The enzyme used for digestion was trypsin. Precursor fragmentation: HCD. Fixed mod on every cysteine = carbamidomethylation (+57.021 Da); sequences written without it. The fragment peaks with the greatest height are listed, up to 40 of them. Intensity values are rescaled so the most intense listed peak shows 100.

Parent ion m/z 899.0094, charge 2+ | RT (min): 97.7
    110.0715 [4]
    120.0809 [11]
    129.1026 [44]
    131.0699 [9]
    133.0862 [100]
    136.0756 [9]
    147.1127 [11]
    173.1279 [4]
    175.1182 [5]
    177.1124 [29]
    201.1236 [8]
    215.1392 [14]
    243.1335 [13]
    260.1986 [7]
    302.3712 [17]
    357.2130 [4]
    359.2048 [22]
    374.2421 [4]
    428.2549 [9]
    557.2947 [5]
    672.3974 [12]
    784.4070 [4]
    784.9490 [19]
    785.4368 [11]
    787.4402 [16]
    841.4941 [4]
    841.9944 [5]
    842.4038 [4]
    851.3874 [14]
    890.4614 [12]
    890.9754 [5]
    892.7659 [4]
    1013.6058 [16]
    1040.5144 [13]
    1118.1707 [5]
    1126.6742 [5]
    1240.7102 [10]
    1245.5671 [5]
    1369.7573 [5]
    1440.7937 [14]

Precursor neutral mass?
The value is 1796.004 Da, the product of (m/z − 1.00728) and 2.

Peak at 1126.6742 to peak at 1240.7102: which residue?
For a gap of 114.0360, the match is asparagine (N), with residue mass 114.0429.

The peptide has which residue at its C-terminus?
K, that is, lysine.

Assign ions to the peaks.
129.1026 [y1-H2O], 147.1127 [y1], 201.1236 [a2], 260.1986 [y2], 357.2130 [b3], 374.2421 [y3], 428.2549 [b4], 557.2947 [b5], 672.3974 [y6], 784.4070 [b7], 784.9490 [y14++], 787.4402 [y7], 841.4941 [y15++], 841.9944 [y15++ 13C], 1013.6058 [y9], 1126.6742 [y10], 1240.7102 [y11], 1369.7573 [y12], 1440.7937 [y13]

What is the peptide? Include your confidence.
#1 DLKAENLLLDANLNIK - 99%

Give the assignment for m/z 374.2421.
The peak at m/z 374.2421 is the ion y3, which here means the last 3 residues (NIK), charge 1+.

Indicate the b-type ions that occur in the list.
b3, b4, b5 and b7.

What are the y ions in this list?
y1, y2, y3, y6, y7, y9, y10, y11, y12, y13, y14 and y15.

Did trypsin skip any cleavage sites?
1 in total, after K3.